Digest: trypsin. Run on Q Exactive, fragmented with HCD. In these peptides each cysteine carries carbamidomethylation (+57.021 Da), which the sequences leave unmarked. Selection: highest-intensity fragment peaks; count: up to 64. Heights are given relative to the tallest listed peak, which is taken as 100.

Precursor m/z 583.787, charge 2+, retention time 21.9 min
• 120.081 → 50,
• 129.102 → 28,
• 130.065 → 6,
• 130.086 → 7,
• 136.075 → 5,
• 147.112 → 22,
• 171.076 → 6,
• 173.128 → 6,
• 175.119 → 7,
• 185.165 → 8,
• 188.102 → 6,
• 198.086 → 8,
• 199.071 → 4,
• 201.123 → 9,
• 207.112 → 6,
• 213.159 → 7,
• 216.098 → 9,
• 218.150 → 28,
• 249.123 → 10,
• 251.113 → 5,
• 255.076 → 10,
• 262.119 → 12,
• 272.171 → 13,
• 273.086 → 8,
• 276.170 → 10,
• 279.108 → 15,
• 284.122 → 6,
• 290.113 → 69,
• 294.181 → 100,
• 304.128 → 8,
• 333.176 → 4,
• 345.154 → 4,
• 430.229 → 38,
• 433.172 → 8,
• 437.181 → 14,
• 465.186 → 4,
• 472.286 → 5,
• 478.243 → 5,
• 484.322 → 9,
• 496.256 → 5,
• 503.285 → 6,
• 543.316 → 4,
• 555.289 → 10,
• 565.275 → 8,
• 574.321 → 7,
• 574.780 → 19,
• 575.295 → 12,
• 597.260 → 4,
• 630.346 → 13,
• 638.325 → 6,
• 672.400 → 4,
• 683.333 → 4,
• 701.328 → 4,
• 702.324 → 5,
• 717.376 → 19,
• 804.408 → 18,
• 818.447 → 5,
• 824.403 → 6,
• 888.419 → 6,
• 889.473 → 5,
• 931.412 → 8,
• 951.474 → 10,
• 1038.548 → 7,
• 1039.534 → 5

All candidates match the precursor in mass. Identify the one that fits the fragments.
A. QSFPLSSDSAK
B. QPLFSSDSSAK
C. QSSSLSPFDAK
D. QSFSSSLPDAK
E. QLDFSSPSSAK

D (QSFSSSLPDAK). Matched fragment ions of the b and y series: 5 for A, 2 for B, 5 for C, 10 for D and 2 for E.

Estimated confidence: 99%
Annotated peaks: 120.081 -> F immonium, 129.102 -> y1-18, 130.086 -> y1-17, 147.112 -> y1, 188.102 -> a2, 198.086 -> b2-18, 199.071 -> b2-17, 201.123 -> y2-17, 216.098 -> b2, 218.150 -> y2, 284.122 -> int(PDA), 333.176 -> y3, 345.154 -> b3-18, 430.229 -> y4, 433.172 -> b4-17, 543.316 -> y5, 574.780 -> p-18(2+), 630.346 -> y6, 717.376 -> y7, 804.408 -> y8, 931.412 -> b9-18, 951.474 -> y9